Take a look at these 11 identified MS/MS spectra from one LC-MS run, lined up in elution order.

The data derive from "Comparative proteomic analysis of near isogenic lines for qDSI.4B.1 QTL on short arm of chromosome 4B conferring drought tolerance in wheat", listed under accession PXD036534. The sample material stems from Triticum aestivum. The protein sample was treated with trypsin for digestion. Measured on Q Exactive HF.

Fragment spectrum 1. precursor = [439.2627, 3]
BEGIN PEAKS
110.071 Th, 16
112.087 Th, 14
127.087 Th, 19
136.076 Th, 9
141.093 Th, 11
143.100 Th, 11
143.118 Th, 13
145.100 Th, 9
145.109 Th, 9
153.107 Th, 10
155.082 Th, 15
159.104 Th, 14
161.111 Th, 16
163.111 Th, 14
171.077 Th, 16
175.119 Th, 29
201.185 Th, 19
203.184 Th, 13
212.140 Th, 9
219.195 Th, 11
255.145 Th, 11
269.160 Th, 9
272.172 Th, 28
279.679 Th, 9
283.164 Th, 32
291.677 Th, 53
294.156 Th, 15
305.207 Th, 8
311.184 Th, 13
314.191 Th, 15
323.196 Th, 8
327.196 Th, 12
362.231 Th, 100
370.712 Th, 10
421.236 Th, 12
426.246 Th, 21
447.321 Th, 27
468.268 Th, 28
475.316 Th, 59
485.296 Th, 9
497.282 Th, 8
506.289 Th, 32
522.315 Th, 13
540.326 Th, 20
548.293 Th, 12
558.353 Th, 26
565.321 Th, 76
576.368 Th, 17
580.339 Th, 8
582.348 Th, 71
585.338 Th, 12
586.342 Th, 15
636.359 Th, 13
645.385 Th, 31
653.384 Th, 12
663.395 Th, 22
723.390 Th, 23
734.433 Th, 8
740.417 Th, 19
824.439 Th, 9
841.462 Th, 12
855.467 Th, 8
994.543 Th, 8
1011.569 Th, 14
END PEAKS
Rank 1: [iTRAQ8plex]-GLTSAPGRPR (high, 99%)
Modified residues: an iTRAQ 8-plex tag on the N-terminus | Protein match: peptidylprolyl isomerase (CFC21_109111, A0A9R1MK68) | Residues: 203-212
Peak identities:
- y1, 175.119
- y2, 272.172
- y4, 485.296
- y5, 582.348
- y5(2+), 291.677
- y6, 653.384
- y6(2+), 327.196
- y7, 740.417
- y7(2+), 370.712
- y8, 841.462
- y8(2+), 421.236
- b1, 362.231
- b2, 475.316
- b3, 576.368
- b4, 663.395
- b5, 734.433
- y2-NH3, 255.145
- y4-NH3, 468.268
- y5-NH3, 565.321
- y5-NH3(2+), 283.164
- y6-NH3, 636.359
- y7-NH3, 723.390
- y8-NH3, 824.439
- b3-H2O, 558.353
- b4-H2O, 645.385
- a2, 447.321
- int. PG-CO, 127.087
- int. PG, 155.082
- int. PGR, 311.184
- immonium R-NH3, 112.087

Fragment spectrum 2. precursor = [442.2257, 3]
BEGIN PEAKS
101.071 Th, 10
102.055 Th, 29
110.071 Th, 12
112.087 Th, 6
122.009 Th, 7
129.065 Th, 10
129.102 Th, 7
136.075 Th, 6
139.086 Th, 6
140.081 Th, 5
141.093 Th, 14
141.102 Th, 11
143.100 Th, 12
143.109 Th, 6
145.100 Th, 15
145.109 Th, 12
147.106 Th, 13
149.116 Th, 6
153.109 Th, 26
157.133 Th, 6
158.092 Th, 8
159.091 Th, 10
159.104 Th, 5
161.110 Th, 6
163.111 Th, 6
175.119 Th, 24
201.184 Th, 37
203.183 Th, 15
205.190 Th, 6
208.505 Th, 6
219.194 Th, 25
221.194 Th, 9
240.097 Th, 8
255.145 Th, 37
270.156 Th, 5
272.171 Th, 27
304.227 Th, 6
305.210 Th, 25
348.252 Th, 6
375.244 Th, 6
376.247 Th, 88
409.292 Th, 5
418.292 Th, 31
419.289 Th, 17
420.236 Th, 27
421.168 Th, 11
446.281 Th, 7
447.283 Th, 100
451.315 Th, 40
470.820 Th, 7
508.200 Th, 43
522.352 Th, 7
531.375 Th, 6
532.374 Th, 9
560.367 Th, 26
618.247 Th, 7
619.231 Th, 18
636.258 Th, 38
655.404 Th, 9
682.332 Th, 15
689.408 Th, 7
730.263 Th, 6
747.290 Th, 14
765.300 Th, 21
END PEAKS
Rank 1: [iTRAQ8plex]-AALEQSC[Methylthio]PR (high, 99%)
Modified residues: an iTRAQ 8-plex tag on the N-terminus and methylthio (MMTS) blocking on C7
Peak identities:
- y1, 175.119
- y2, 272.171
- y3, 421.168
- y4, 508.200
- y5, 636.258
- y6, 765.300
- b1, 376.247
- b2, 447.283
- b3, 560.367
- b4, 689.408
- y1-NH3, 158.092
- y2-NH3, 255.145
- y5-H2O, 618.247
- y5-NH3, 619.231
- y6-H2O, 747.290
- a1, 348.252
- a2, 419.289
- a3, 532.374
- immonium Q, 101.071
- immonium E, 102.055
- immonium R-NH3, 112.087
- tag ion, 305.210

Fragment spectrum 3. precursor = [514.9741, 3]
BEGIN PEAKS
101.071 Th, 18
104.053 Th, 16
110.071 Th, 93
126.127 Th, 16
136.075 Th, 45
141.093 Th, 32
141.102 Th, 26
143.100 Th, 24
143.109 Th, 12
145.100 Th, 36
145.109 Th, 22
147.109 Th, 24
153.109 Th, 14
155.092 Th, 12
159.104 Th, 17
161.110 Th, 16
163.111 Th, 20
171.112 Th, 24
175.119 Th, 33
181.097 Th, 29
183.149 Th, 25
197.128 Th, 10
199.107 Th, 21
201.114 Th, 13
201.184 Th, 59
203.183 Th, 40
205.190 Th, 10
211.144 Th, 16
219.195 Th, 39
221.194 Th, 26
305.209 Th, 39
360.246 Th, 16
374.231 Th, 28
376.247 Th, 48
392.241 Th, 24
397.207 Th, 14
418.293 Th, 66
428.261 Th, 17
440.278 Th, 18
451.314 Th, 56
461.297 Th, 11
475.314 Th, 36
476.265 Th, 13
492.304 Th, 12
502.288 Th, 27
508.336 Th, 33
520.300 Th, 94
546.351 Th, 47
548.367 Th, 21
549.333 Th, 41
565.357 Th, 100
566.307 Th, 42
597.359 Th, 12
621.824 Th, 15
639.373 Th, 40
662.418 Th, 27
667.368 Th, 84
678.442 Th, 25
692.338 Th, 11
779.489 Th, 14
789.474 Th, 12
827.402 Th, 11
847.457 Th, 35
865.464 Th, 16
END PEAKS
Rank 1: [iTRAQ8plex]-SQFPTLGGK[iTRAQ8plex] (high, 99%)
Modified residues: an iTRAQ 8-plex tag on the N-terminus and an iTRAQ 8-plex tag on K9
Peak identities:
- y1, 451.314
- y2, 508.336
- y3, 565.357
- y4, 678.442
- y5, 779.489
- b1, 392.241
- b2, 520.300
- b3, 667.368
- b5, 865.464
- b2-H2O, 502.288
- b5-H2O, 847.457
- a2, 492.304
- a3, 639.373
- immonium Q, 101.071
- tag ion, 305.209

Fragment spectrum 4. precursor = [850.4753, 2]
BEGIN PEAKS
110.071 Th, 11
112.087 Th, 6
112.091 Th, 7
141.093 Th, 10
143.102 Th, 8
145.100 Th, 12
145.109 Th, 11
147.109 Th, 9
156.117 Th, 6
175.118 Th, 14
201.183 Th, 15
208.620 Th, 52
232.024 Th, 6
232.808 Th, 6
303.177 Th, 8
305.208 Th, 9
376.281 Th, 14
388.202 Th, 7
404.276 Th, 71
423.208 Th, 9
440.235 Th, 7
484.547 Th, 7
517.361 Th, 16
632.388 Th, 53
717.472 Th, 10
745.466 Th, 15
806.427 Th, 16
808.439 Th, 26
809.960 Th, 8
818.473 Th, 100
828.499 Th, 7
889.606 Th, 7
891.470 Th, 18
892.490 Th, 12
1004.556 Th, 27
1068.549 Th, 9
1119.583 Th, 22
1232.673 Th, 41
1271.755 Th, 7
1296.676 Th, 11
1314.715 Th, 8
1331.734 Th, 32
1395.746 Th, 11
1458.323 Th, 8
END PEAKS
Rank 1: [iTRAQ8plex]-VLDIM[Oxidation]PTAVHQR (high, 99%)
Modified residues: an iTRAQ 8-plex tag on the N-terminus and oxidation on M5
Peak identities:
- y1, 175.118
- y2, 303.177
- y3, 440.235
- y7, 808.439
- y9, 1068.549
- y11, 1296.676
- b1, 404.276
- b2, 517.361
- b3, 632.388
- b4, 745.466
- y3-NH3, 423.208
- y8-CH4SO, 891.470
- y9-CH4SO, 1004.556
- y10-CH4SO, 1119.583
- y11-CH4SO, 1232.673
- a1, 376.281
- prec-CH4SO(2+), 818.473
- immonium H, 110.071
- immonium R-NH3, 112.087

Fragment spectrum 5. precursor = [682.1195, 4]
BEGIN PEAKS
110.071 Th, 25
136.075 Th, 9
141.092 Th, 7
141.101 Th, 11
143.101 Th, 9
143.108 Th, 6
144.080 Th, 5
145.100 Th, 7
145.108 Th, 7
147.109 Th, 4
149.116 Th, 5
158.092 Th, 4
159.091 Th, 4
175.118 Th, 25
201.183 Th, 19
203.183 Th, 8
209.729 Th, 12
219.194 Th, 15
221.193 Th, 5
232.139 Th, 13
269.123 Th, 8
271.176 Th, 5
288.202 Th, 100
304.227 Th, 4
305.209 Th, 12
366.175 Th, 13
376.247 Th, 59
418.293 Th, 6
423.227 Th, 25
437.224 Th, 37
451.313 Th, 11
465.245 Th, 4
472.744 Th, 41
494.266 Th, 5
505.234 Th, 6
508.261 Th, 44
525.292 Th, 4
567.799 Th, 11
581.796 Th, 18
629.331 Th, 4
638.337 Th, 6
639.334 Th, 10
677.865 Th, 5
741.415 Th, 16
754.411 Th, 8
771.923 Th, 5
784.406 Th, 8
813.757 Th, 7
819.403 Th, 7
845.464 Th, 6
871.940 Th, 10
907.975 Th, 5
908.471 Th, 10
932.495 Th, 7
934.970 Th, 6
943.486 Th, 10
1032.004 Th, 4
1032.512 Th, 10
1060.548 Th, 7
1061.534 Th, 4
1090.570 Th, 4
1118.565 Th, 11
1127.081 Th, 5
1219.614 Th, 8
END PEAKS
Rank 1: [iTRAQ8plex]-APPGNVAGNHTWIGPPQRPADLR (fairly high, 90%)
Modified residues: an iTRAQ 8-plex tag on the N-terminus
Peak identities:
- y1, 175.118
- y2, 288.202
- y9(2+), 525.292
- y16(2+), 907.975
- y17(2+), 943.486
- y17(3+), 629.331
- y21(2+), 1127.081
- b1, 376.247
- b5, 741.415
- b21(2+), 1219.614
- y1-NH3, 158.092
- y2-NH3, 271.176
- y17-NH3(2+), 934.970
- y21-NH3(2+), 1118.565
- prec-NH3(4+), 677.865
- int. PGN, 269.123
- int. PPGN, 366.175
- int. PPGNV, 465.245
- immonium H, 110.071
- immonium W, 159.091
- tag ion, 305.209
- y16(2+) 13C, 908.471

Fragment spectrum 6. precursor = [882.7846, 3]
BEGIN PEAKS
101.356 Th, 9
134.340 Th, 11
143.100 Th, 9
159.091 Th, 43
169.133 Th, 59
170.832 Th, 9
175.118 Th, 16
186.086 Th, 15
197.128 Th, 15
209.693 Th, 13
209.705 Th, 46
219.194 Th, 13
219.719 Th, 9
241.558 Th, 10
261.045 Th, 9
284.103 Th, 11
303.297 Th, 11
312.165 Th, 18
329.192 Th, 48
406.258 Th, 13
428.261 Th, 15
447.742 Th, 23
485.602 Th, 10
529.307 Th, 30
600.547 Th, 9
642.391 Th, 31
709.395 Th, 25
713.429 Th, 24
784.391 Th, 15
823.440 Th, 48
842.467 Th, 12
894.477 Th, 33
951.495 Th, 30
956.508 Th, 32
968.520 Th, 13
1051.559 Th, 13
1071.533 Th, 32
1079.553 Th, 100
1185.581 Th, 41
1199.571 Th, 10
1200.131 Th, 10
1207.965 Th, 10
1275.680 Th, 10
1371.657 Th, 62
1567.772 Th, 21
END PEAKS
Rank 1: [iTRAQ8plex]-TTTTNAGQPVWNDNEALTVGPR (high, 99%)
Modified residues: an iTRAQ 8-plex tag on the N-terminus
Peak identities:
- y1, 175.118
- y3, 329.192
- y4, 428.261
- y5, 529.307
- y6, 642.391
- y7, 713.429
- y8, 842.467
- y9, 956.508
- y10, 1071.533
- y11, 1185.581
- y12, 1371.657
- y14, 1567.772
- y14(2+), 784.391
- b1, 406.258
- b4, 709.395
- b5, 823.440
- b6, 894.477
- b7, 951.495
- b8, 1079.553
- b10, 1275.680
- y3-NH3, 312.165
- a8, 1051.559
- int. PV-CO, 169.133
- int. NA, 186.086
- int. PV, 197.128
- immonium W, 159.091

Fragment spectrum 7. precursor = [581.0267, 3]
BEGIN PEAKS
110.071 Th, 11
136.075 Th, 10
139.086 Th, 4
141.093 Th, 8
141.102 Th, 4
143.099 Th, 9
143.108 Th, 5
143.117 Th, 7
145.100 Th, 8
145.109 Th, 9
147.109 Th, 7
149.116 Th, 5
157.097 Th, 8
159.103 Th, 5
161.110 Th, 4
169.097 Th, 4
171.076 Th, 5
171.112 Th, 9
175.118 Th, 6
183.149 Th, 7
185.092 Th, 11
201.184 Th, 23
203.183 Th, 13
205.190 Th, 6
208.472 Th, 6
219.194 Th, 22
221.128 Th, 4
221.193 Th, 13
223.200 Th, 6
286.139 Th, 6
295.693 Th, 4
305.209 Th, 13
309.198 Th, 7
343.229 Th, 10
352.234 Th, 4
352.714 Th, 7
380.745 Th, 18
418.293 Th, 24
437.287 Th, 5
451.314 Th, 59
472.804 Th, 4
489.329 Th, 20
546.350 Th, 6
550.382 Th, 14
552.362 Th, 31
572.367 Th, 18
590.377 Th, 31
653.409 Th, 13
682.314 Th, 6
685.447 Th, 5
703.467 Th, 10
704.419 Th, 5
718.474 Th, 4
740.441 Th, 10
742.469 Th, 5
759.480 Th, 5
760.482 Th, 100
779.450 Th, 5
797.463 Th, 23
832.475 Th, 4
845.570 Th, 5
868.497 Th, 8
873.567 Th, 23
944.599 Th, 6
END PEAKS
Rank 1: [iTRAQ8plex]-LATLGLAGSTTK[iTRAQ8plex] (high, 99%)
Modified residues: an iTRAQ 8-plex tag on the N-terminus and an iTRAQ 8-plex tag on K12
Peak identities:
- y1, 451.314
- y2, 552.362
- y3, 653.409
- y4, 740.441
- y5, 797.463
- y6, 868.497
- b1, 418.293
- b2, 489.329
- b3, 590.377
- b4, 703.467
- b5, 760.482
- b6, 873.567
- b7, 944.599
- y5-H2O, 779.450
- b3-H2O, 572.367
- b4-H2O, 685.447
- b5-H2O, 742.469
- a6, 845.570
- int. LG-CO, 143.117
- int. LG, 171.112
- tag ion, 305.209

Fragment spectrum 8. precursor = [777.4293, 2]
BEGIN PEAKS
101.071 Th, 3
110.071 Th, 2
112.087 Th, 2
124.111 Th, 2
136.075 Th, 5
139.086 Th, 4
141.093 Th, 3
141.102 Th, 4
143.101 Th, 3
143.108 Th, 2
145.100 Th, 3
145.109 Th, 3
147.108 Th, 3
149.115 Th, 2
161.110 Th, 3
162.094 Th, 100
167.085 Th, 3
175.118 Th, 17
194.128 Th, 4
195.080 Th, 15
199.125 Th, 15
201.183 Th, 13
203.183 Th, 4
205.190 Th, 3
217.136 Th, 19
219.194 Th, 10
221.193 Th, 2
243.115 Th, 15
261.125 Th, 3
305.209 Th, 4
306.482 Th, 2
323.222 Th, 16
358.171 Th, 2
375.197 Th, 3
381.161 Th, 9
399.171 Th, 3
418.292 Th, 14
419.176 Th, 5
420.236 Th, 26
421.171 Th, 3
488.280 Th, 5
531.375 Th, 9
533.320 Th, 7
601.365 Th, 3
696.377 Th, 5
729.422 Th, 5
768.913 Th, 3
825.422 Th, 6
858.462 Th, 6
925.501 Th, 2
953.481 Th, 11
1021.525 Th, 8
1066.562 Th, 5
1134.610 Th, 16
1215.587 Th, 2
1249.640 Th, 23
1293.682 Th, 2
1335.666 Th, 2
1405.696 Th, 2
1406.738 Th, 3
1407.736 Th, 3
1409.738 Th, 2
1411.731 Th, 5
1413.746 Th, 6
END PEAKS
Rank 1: [iTRAQ8plex]-DLYEQIIAER (high, 99%)
Modified residues: an iTRAQ 8-plex tag on the N-terminus
Peak identities:
- y1, 175.118
- y3, 375.197
- y4, 488.280
- y5, 601.365
- y6, 729.422
- y7, 858.462
- y8, 1021.525
- y9, 1134.610
- b1, 420.236
- b2, 533.320
- b3, 696.377
- b4, 825.422
- b5, 953.481
- b6, 1066.562
- y3-NH3, 358.171
- prec-NH3(2+), 768.913
- int. YEQ, 421.171
- immonium Q, 101.071
- immonium R-NH3, 112.087
- immonium Y, 136.075
- tag ion, 305.209

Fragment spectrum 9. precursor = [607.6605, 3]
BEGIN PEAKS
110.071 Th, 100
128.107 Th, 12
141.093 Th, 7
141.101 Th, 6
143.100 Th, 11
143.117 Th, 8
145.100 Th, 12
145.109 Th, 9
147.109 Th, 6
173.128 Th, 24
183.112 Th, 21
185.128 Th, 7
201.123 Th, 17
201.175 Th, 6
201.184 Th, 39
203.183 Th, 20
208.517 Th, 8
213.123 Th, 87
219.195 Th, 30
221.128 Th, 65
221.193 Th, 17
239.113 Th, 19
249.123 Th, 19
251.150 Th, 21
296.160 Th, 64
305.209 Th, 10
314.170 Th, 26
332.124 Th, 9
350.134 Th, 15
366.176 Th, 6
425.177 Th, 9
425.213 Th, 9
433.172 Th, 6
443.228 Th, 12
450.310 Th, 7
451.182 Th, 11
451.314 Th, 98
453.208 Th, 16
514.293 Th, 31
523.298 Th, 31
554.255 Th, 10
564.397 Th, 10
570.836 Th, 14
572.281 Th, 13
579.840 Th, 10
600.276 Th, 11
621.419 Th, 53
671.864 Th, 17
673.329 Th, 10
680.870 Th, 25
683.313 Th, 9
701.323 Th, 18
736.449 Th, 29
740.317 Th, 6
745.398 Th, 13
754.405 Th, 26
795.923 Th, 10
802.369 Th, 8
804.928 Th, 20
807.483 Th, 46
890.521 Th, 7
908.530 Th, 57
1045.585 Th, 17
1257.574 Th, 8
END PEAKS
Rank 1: [Acetyl]-AVTFSDLHTADGLK[iTRAQ8plex] (high, 99%)
Modified residues: acetylation on the N-terminus and an iTRAQ 8-plex tag on K14
Peak identities:
- y1, 451.314
- y2, 564.397
- y3, 621.419
- y4, 736.449
- y5, 807.483
- y6, 908.530
- y7, 1045.585
- y7(2+), 523.298
- y8(2+), 579.840
- y10(2+), 680.870
- y11(2+), 754.405
- y12(2+), 804.928
- b2, 213.123
- b3, 314.170
- b12, 1257.574
- y6-H2O, 890.521
- y7-H2O(2+), 514.293
- y8-H2O(2+), 570.836
- y10-H2O(2+), 671.864
- y11-H2O(2+), 745.398
- y12-H2O(2+), 795.923
- b3-H2O, 296.160
- b4-H2O, 443.228
- a2, 185.128
- int. VT-CO, 173.128
- int. VT-H2O, 183.112
- int. VT, 201.123
- int. TF-CO, 221.128
- int. HT, 239.113
- int. TF, 249.123
- int. LH, 251.150
- int. FSD-H2O, 332.124
- int. FSD, 350.134
- int. DLH, 366.176
- int. HTAD, 425.177
- int. TFSD, 451.182
- int. SDLH, 453.208
- immonium H, 110.071
- tag ion, 305.209

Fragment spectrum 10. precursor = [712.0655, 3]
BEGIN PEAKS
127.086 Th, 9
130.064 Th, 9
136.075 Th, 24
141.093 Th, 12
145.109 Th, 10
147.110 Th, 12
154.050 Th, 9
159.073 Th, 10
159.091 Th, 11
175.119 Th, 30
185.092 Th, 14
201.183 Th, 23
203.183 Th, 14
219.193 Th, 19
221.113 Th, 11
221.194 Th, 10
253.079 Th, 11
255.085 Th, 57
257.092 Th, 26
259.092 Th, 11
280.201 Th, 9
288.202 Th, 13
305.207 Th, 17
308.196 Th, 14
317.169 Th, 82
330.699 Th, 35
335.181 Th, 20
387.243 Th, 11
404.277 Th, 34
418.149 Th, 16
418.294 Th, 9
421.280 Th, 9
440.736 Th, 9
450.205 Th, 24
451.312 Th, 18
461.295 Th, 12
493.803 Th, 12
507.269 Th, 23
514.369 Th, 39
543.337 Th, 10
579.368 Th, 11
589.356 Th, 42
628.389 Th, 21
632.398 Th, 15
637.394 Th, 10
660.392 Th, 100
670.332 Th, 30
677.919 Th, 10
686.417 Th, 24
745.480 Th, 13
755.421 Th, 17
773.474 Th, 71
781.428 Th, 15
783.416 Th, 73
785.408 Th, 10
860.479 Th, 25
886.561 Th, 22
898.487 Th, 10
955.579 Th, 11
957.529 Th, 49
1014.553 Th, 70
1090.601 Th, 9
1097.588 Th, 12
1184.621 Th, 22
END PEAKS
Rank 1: [iTRAQ8plex]-VGQALLSM[Oxidation]GPSSGDLLLR (high, 99%)
Modified residues: an iTRAQ 8-plex tag on the N-terminus and oxidation on M8
Peak identities:
- y1, 175.119
- y2, 288.202
- y4, 514.369
- y6, 686.417
- y8, 860.479
- y9, 957.529
- y10, 1014.553
- b1, 404.277
- b2, 461.295
- b3, 589.356
- b4, 660.392
- b5, 773.474
- b6, 886.561
- y11-CH4SO, 1097.588
- y12-CH4SO, 1184.621
- b7-H2O, 955.579
- a4, 632.398
- a5, 745.480

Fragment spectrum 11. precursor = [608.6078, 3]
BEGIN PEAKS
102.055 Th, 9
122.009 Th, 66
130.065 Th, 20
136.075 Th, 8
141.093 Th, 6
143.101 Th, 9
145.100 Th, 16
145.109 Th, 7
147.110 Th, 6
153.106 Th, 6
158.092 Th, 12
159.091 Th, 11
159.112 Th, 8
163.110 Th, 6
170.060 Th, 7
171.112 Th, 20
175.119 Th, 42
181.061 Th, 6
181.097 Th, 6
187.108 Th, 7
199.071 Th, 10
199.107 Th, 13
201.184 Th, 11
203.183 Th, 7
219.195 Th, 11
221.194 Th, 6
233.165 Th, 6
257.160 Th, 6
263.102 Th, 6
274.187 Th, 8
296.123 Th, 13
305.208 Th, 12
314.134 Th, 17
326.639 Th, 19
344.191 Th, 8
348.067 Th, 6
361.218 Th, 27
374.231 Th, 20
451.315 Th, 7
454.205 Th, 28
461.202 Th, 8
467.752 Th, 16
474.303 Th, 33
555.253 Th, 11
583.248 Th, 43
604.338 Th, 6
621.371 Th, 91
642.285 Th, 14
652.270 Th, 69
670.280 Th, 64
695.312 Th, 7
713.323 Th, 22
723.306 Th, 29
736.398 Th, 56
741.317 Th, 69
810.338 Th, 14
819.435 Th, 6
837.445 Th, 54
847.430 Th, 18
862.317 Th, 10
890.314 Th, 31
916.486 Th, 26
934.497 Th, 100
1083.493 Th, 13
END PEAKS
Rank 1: [iTRAQ8plex]-C[Methylthio]ESAC[Methylthio]PTDFLSVR (high, 99%)
Modified residues: an iTRAQ 8-plex tag on the N-terminus, methylthio (MMTS) blocking on C1 and methylthio (MMTS) blocking on C5
Peak identities:
- y1, 175.119
- y2, 274.187
- y3, 361.218
- y4, 474.303
- y5, 621.371
- y6, 736.398
- y7, 837.445
- y8, 934.497
- y8(2+), 467.752
- y9, 1083.493
- b1, 454.205
- b2, 583.248
- b3, 670.280
- b4, 741.317
- b5, 890.314
- y1-NH3, 158.092
- y2-NH3, 257.160
- y3-NH3, 344.191
- y5-NH3, 604.338
- y7-H2O, 819.435
- y8-H2O, 916.486
- b3-H2O, 652.270
- b4-H2O, 723.306
- a2, 555.253
- a3, 642.285
- a4, 713.323
- a5, 862.317
- int. SV-CO, 159.112
- int. PT-CO, 171.112
- int. PT-H2O, 181.097
- int. SV, 187.108
- int. PT, 199.107
- int. DF, 263.102
- int. PTD-H2O, 296.123
- int. PTD, 314.134
- int. PTDF, 461.202
- immonium E, 102.055